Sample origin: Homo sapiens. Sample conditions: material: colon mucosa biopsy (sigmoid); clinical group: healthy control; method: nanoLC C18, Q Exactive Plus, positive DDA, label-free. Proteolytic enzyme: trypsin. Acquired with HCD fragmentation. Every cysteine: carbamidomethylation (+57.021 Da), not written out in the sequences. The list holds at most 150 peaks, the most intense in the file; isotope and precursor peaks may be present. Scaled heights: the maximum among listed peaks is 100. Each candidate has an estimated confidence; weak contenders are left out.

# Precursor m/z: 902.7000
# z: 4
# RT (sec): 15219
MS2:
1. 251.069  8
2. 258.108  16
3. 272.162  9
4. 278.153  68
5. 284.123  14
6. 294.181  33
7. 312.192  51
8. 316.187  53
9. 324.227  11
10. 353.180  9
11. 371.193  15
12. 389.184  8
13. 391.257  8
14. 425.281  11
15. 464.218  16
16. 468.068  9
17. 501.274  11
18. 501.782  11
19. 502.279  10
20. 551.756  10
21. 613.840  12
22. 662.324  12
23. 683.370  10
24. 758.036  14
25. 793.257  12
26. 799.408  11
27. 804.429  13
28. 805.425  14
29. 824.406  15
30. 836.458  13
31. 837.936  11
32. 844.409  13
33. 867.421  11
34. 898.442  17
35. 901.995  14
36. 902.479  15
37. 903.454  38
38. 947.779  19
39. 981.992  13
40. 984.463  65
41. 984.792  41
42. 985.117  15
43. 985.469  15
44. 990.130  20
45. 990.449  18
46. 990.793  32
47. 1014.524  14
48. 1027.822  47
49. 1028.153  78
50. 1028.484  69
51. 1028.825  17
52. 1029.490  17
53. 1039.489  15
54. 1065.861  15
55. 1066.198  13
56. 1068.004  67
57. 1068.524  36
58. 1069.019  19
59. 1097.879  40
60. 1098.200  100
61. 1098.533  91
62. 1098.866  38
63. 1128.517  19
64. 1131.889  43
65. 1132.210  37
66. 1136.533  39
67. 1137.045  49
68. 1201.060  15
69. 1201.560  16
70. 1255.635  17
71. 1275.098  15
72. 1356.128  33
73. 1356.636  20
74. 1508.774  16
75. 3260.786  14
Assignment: TLTPIIQEYFEHGDTNEVAEMLRDLNLGEMK as its M+1 isotope
Estimated confidence: highly likely
Other possibilities: none found
Mods: none | Share of listed intensity explained: 42% | Bonds covered: 12 of 30 | Protein: Programmed cell death protein 4 (PDCD4, Q53EL6) | Position in protein: 167-197 | Measured neutral mass: 3606.771 Da (M+1 peak) | Order taken from the database: T1-T3, P4-I5, Q7-E8, Y9-F10, T15-D24, L25-L27, G28-E29, M30-K31
Peak annotations:
y2 278.153
y4 464.218
y7 804.429
y17++ 981.992
y18++ 1039.489
y19++ 1068.004
y20++ 1136.533
y20+++ 758.036
y21++ 1201.060
y23++ 1356.128
y25+++ 990.130
y26+++ 1027.822
y28+++ 1097.879
b3 316.187
y3-H2O 389.184
int(LTP-H2O) 294.181
int(LTP) 312.192
int(PII) 324.227
int(IQE-H2O) 353.180
int(IQE) 371.193
y26+++ M+1 1028.153
y26+++ M+2 1028.484
y26+++ M+3 1028.825
y21++ M+1 1201.560
y23++ M+1 1356.636